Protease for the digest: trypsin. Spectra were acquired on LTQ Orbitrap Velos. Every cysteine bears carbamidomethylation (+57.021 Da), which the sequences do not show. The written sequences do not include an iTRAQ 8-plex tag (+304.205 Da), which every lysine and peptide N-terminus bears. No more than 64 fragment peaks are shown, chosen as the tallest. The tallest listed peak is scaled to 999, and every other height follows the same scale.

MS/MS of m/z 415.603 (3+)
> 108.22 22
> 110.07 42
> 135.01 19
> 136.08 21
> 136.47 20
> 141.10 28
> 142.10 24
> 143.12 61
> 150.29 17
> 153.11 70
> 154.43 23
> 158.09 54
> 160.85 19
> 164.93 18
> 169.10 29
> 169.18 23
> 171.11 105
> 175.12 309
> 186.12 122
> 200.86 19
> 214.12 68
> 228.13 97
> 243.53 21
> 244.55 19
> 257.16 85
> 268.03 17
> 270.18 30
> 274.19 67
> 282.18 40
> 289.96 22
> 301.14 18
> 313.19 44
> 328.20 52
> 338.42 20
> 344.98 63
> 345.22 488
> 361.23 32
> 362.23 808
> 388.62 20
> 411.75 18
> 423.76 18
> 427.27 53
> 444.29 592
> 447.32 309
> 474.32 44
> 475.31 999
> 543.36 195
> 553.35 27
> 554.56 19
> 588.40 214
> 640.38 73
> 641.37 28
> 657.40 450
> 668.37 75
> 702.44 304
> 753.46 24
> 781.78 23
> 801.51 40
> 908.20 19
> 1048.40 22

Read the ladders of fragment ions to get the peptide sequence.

Neutral mass 1243.787 Da (precursor m/z 415.603, 3+).

y series from the C-terminal end, starting value H2O + H+ (19.018):
y1 175.12: +156.10 = R
y2 274.19: +99.07 = V
y3 345.22: +71.03 = A
y4 444.29: +99.07 = V
y5 543.36: +99.07 = V
y6 657.40: +114.04 = N
MH+ exceeds the last y ion by 587.39, corresponding to a gap, left open

The b series goes from the N-terminus, and its starting value is a proton (1.007):
b1 362.23: +361.22 = G with the terminal +304.21
b2 475.31: +113.08 = L/I
b3 588.40: +113.09 = L/I
b4 702.44: +114.04 = N
b5 801.51: +99.07 = V

The matched sequence, GIINVVAVR, has a theoretical mass of 1243.792 Da. The ladders do not distinguish L from I.

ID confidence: 99%
Assigned peaks:
143.12	internal VA-CO
158.09	y(1)-NH3
171.11	internal VA
175.12	y(1)
186.12	internal NV-CO
214.12	internal NV
228.13	internal IN
257.16	y(2)-NH3
270.18	internal VVA
274.19	y(2)
313.19	internal NVV
328.20	y(3)-NH3
345.22	y(3)
362.23	b(1)
427.27	y(4)-NH3
444.29	y(4)
447.32	a(2)
475.31	b(2)
543.36	y(5)
588.40	b(3)
640.38	y(6)-NH3
657.40	y(6)
702.44	b(4)
753.46	y(7)-NH3
801.51	b(5)